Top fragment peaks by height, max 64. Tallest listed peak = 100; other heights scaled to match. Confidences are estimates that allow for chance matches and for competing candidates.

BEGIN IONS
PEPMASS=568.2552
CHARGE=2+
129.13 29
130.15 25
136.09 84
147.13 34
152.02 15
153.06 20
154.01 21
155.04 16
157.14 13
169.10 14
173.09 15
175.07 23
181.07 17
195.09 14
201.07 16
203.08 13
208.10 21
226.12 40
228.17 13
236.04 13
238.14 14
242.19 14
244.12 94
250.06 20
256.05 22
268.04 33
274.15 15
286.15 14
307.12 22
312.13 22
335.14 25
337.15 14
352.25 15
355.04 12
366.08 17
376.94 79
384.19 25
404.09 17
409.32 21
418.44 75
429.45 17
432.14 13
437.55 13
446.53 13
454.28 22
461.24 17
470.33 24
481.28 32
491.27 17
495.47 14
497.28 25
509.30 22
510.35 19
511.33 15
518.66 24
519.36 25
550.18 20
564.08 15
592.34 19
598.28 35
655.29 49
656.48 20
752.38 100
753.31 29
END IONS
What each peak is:
ion	m/z
y1-H2O	129.13
y1	147.13
a2	175.07
b2	203.08
y2-H2O	226.12
y2	244.12
b3-H3PO4	286.15
b3-H2O	366.08
y8++	376.94
b3	384.19
y9-H3PO4++	418.44
y4	454.28
b4	481.28
p-H3PO4++	519.36
y6	598.28
y7	655.29
y7 iso1	656.48
y8	752.38
y8 iso1	753.31
Best hit: DST(ph)PGSGPLPK [90%] / DS(ph)TPGSGPLPK [10%]
Same sequence; the site is what is uncertain.
Chemical formula: C45H75N12O20P
Calculated monoisotopic mass: 1134.4958 Da
Precursor mass error: +0.0 ppm
Explained intensity: 47%
Bonds covered: 7 of 10
Protein's organism: Mus musculus
Order not shown by the fragments: D1-S2, S6-G7, P8-L9

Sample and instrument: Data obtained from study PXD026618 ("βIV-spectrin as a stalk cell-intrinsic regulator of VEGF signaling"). Source organism: Mus musculus. Experimental condition: material: endothelial cells; extract: phosphopeptide enrichment, TiO2. Acquisition was done on Orbitrap Fusion Lumos. Low-resolution MS/MS; allow 0.5 m/z on fragment masses.